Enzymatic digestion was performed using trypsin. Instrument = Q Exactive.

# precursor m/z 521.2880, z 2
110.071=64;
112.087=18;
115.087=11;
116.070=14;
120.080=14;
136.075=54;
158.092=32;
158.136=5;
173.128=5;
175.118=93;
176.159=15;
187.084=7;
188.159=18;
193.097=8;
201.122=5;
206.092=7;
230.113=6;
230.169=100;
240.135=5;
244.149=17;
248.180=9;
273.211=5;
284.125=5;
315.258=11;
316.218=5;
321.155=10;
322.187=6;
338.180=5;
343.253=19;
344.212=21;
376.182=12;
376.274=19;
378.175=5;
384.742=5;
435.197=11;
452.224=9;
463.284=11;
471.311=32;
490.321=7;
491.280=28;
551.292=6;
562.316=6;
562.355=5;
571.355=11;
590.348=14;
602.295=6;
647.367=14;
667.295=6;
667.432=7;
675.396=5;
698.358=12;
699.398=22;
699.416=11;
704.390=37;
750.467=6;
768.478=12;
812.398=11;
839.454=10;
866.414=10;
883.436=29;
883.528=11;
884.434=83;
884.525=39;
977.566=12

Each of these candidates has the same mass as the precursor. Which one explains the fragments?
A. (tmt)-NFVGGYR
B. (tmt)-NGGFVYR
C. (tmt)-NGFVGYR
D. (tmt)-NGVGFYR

Option A, (tmt)-NFVGGYR. Match counts for b and y ions: 10 for A, 5 for B, 6 for C and 5 for D.

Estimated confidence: 99%
Ions assigned: cleaved tag (230.169), y1 (175.118), imm. Y (136.075), b5 (704.390), y1-NH3 (158.092), b2 (491.280), b1 (344.212), imm. R-NH3 (112.087), b3 (590.348), imm. F (120.080), b4 (647.367), y6 (698.358), y4-NH3 (435.197), a2 (463.284), y2-NH3 (321.155), y4 (452.224), y5 (551.292), y2 (338.180), y3-NH3 (378.175), a3 (562.355), a1 (316.218)